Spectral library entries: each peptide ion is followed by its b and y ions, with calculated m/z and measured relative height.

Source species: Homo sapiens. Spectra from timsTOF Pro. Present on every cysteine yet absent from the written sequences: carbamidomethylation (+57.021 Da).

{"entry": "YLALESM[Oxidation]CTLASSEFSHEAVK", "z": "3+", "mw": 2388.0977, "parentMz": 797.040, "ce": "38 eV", "mz_array": [246.181,277.155,317.218,348.192,409.214,446.261,461.276,517.251,560.767,583.320,590.318,596.286,670.352,703.352,783.367,817.420,824.386,856.885,900.401,946.463,964.922,972.429,1021.464,1033.495,1056.982,1085.464,1113.525,1120.527,1191.564,1198.548,1304.648,1405.696], "intensity_array": [56,100,96,45,57,68,85,40,89,52,49,68,80,42,53,68,8,35,40,58,59,36,38,73,83,58,33,63,29,8,34,8], "annotation": ["y2","b2","y3","b3","y7++","y4","b4","y9++","y10++","y5","b5","y11++","y6","y13++","y14++","y7","b7","y15++","y16++","y8","y17++","b17++","y18++","y9","y19++","b9","y20++","y10","y11","b10","y12","y13"]}

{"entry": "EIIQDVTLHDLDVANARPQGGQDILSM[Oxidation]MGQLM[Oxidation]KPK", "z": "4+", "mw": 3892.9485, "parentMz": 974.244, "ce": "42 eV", "mz_array": [244.166,356.218,409.234,474.754,519.296,548.272,591.788,599.304,632.380,696.854,698.372,704.872,746.388,760.439,762.385,799.420,817.460,883.436,948.501,952.497,1074.042,1095.536,1182.568,1243.617,1295.652,1300.159,1473.735], "intensity_array": [36,48,19,35,30,37,100,32,35,16,16,52,41,38,16,16,39,34,23,29,41,16,27,28,36,34,32], "annotation": ["y2","b3","y7++","y8++","y4","y9++","y10++","b5","y5","b12++","b6","y12++","b13++","y6","y13++","b7","y7","y16++","y8","b17++","y19++","y9","y10","b23++","y11","b24++","b27++"]}

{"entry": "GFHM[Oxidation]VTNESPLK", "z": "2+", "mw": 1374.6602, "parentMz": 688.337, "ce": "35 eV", "mz_array": [342.156,357.250,444.282,489.191,573.324,689.308,788.415,887.483,932.393,1019.425,1034.519], "intensity_array": [95,37,31,100,63,90,35,61,30,14,63], "annotation": ["b3","y3","y4","b4","y5","b6","y7","y8","b8","b9","y9"]}

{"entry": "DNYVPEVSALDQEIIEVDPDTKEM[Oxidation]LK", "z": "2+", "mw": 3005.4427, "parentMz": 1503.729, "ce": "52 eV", "mz_array": [393.140,492.209,975.442,977.497,1088.526,1092.524,1191.593,1203.553,1433.719], "intensity_array": [80,100,89,44,60,85,47,51,73], "annotation": ["b3","b4","b9","y8","b10","y9","y10","b11","y12"]}

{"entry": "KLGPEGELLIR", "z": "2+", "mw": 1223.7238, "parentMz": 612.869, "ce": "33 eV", "mz_array": [242.186,288.203,299.208,396.261,401.287,514.371,525.303,643.414,700.435,711.367,824.451,829.478,926.531,983.552,1050.619,1096.636], "intensity_array": [16,29,16,10,15,14,14,16,16,12,14,19,21,100,7,39], "annotation": ["b2","y2","b3","b4","y3","y4","b5","y5","y6","b7","b8","y7","y8","y9","b10","y10"]}

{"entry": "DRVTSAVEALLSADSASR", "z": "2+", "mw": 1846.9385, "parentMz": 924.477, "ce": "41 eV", "mz_array": [272.135,420.220,559.283,606.284,630.321,693.316,729.389,806.400,858.432,919.484,929.469,990.521,1042.553,1119.564,1218.632,1376.702,1428.733], "intensity_array": [38,100,36,7,44,25,14,18,25,38,20,30,7,41,32,8,59], "annotation": ["b2","y4","b5","y6","b6","y7","b7","y8","b8","y9","b9","y10","b10","y11","y12","y14","b14"]}

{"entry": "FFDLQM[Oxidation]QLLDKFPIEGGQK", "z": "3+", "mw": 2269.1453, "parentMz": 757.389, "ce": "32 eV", "mz_array": [295.144,364.701,389.214,410.171,438.235,518.257,523.255,559.796,616.338,631.341,651.314,672.880,698.352,728.394,736.909,771.887,874.456,875.462,876.955,930.998,988.512,1003.557,1039.492,1062.046,1062.527,1118.584,1152.576,1267.603], "intensity_array": [49,54,82,81,56,62,56,52,64,34,51,48,41,82,9,45,91,35,31,56,100,19,41,50,71,18,33,9], "annotation": ["b2","y7++","y4","b3","y8++","y5","b4","y10++","y11++","y6","b5","y12++","b11++","y7","y13++","b12++","y15++","y8","b14++","y16++","y17++","y9","b8","y18++","b18++","y10","b9","b10"]}

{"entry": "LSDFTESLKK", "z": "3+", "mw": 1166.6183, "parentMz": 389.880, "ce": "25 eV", "mz_array": [275.208,316.150,388.292,463.219,475.324,484.258,511.264,604.366,693.309,705.414,852.483], "intensity_array": [75,72,58,24,74,67,10,49,23,100,54], "annotation": ["y2","b3","y3","b4","y4","y8++","b9++","y5","b6","y6","y7"]}

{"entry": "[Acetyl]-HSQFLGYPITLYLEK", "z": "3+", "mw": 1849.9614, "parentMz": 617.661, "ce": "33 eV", "mz_array": [267.109,276.155,356.674,389.239,395.167,486.732,488.789,542.236,543.274,552.303,570.321,655.320,665.387,712.341,766.435,875.405,879.519,976.571,1139.635,1196.656,1299.673], "intensity_array": [29,40,32,24,33,29,87,100,34,56,33,69,24,82,56,28,16,99,13,5,32], "annotation": ["b2","y2","b6++","y3","b3","b8++","y8++","b4","b9++","y4","y9++","b5","y5","b6","y6","b7","y7","y8","y9","y10","b11"]}

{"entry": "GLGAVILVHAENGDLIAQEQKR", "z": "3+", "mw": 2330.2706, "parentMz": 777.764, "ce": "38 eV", "mz_array": [228.134,299.171,303.214,344.690,380.209,398.240,431.272,436.751,493.293,511.324,550.807,560.315,579.317,624.408,636.339,673.857,688.374,700.860,723.476,730.399,736.379,759.411,786.941,804.908,854.442,860.535,872.495,910.984,931.572,967.526,985.579,1017.061,1052.579,1060.615,1081.090,1100.606,1157.627,1174.658,1231.679,1271.670,1346.706,1400.713,1459.790,1471.750,1572.874], "intensity_array": [30,18,5,25,18,34,11,17,26,52,15,21,14,28,27,13,33,14,11,11,24,100,17,72,35,12,22,25,10,26,6,16,17,10,15,5,15,13,9,11,10,9,4,3,6], "annotation": ["b3","b4","y2","y5++","y6++","b5","y3","y7++","y8++","b6","y9++","y4","y10++","b7","y11++","b14++","y5","y12++","b8","b15++","y13++","y6","b16++","y14++","y15++","b9","y7","y16++","b10","y17++","y8","y18++","y19++","b11","y20++","y9","y10","b12","b13","y11","b14","y12","b15","y13","b16"]}

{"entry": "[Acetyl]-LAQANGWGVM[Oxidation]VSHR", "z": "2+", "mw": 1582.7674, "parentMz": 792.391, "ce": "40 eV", "mz_array": [312.178,355.198,399.210,426.235,498.278,540.278,597.299,645.314,744.382,783.378,801.404,840.400,939.468,987.483,1044.504,1086.504,1158.547,1185.572,1229.584,1357.643,1428.680], "intensity_array": [31,70,39,100,45,17,39,55,7,33,33,25,7,24,27,8,21,17,18,26,26], "annotation": ["y2","b3","y3","b4","y4","b5","b6","y5","y6","b7","y7","b8","b9","y8","y9","b10","y10","b11","y11","y12","y13"]}

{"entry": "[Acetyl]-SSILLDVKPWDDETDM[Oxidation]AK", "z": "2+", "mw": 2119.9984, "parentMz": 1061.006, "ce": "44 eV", "mz_array": [330.166,443.250,480.212,556.334,581.260,671.361,710.303,770.429,825.329,940.356,1126.436,1223.489,1296.683,1351.583,1450.652,1678.763], "intensity_array": [75,88,40,100,33,46,19,16,52,38,39,40,18,65,48,35], "annotation": ["b3","b4","y4","b5","y5","b6","y6","b7","y7","y8","y9","y10","b11","y11","y12","y14"]}

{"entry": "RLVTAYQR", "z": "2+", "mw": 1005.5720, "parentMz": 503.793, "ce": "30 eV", "mz_array": [270.192,369.261,470.309,537.278,541.346,638.326,704.409,737.394,832.468,850.478], "intensity_array": [30,41,17,45,100,72,39,57,41,49], "annotation": ["b2","b3","b4","y4","b5","y5","b6","y6","b7","y7"]}